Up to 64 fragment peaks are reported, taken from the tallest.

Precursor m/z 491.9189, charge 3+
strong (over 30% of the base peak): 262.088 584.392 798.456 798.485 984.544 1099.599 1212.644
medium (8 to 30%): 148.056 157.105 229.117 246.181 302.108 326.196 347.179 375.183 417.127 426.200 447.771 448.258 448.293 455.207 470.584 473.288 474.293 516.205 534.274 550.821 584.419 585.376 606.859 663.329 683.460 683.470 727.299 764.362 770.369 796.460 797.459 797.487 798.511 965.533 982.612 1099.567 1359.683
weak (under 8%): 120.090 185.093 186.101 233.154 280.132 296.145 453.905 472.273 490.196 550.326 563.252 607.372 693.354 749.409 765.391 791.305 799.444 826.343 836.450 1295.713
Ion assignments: 262.088 = b3; 347.179 = a4; 375.183 = b4; 417.127 = DGED internal; 426.200 = b5-CH4SO; 453.905 = y12³⁺; 470.584 = precursor-CH4SO³⁺; 490.196 = b5; 584.392 = y5; 683.460 = y6; 727.299 = b8-CH4SO; 791.305 = b8; 798.485 = y7; 984.544 = y9; 1099.567 = y10; 1212.644 = y11; 1295.713 = y12-CH4SO; 1359.683 = y12
Leading candidate: GGM[Oxidation]LDGEDVPLKAR (prob. 99%)
Neutral mass: 1472.735 Da | Residues whose order the peaks leave open: G6-E7, P10-R14

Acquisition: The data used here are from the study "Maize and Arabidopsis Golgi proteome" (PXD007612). Species in the dataset: Arabidopsis thaliana and Zea mays. The study compares the proteomes of ER and Golgi membranes isolated by flotation centrifugation from etiolated maize coleoptiles and young Arabidopsis leaves, focusing on cell wall synthesis enzymes. Maize Golgi membranes were further separated by free-flow electrophoresis into fractions to examine how the proteins are distributed across them. Enzyme used for proteolysis: trypsin. The instrument used was TripleTOF 5600.